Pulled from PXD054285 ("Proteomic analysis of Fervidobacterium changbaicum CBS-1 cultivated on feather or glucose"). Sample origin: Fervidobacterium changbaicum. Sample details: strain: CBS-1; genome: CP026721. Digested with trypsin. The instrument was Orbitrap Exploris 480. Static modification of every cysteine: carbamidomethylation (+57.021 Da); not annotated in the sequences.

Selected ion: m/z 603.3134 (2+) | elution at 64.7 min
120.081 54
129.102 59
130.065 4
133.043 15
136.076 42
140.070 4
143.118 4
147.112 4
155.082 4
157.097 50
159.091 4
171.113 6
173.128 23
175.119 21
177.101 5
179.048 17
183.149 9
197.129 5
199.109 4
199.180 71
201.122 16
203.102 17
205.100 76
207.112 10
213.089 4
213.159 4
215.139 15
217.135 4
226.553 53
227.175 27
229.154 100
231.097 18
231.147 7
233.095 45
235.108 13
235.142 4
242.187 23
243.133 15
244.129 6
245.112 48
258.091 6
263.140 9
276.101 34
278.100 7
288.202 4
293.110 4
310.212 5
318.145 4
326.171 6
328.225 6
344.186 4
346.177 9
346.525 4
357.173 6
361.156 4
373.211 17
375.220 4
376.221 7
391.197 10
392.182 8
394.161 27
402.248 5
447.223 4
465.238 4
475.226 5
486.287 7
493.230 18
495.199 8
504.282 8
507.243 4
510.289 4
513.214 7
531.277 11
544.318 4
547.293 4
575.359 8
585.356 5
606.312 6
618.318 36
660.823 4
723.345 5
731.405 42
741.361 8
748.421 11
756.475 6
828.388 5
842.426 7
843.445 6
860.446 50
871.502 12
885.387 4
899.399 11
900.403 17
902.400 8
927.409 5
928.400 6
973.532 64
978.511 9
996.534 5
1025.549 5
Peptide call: TMLELSENLR
Match confidence: very strong
PTMs: none
Formula: C50H88N14O18S
Error: +0.1 ppm
Matched intensity: 25%
Bond coverage: 7 of 9
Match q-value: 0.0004
Protein match: MFS transporter (CBS1_01875, A0AAE6CD28)
Protein's organism: Fervidobacterium changbaicum
Order taken from the database: T1-M2, S6-E7
Ions assigned:
175.119: y1
205.100: a2
233.095: b2
288.202: y2
346.177: b3
402.248: y3
475.226: b4
618.318: y5
731.405: y6
842.426: y7-H2O
860.446: y7
900.403: b8-H2O
973.532: y8